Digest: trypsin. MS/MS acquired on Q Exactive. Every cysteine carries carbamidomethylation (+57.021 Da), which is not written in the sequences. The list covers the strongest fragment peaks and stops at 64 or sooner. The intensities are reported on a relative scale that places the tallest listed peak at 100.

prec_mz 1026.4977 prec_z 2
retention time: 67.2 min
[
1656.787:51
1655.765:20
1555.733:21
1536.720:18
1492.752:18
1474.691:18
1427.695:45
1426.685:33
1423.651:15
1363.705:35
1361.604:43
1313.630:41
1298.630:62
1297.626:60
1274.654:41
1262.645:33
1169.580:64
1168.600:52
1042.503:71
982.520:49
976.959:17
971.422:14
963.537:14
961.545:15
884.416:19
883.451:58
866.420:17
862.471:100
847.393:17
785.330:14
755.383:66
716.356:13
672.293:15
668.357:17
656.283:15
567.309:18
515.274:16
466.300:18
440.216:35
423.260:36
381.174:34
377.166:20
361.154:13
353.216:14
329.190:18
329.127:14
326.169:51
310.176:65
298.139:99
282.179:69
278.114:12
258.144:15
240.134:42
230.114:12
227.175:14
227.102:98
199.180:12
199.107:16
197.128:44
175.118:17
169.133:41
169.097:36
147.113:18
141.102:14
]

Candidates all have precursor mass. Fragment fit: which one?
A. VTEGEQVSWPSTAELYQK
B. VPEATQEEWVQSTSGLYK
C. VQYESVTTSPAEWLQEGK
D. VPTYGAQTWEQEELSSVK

VPEATQEEWVQSTSGLYK, listed as B. How many b and y ions does each candidate match? 2 for A, 15 for B, 2 for C and 3 for D.

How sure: very high, 99%
Matched peaks:
y1: 147.113
a2: 169.133
b2: 197.128
internal SGL-H2O: 240.134
internal SGL: 258.144
internal PEA: 298.139
y2: 310.176
b3: 326.169
y3: 423.260
y5: 567.309
internal PEATQE: 656.283
y6: 668.357
y7: 755.383
y8-NH3: 866.420
y8: 883.451
y17(2+): 976.959
y9: 982.520
y10: 1168.600
b11: 1297.626
b11+i: 1298.630
y12: 1426.685
y12+i: 1427.695
y13-H2O: 1536.720
y14: 1655.765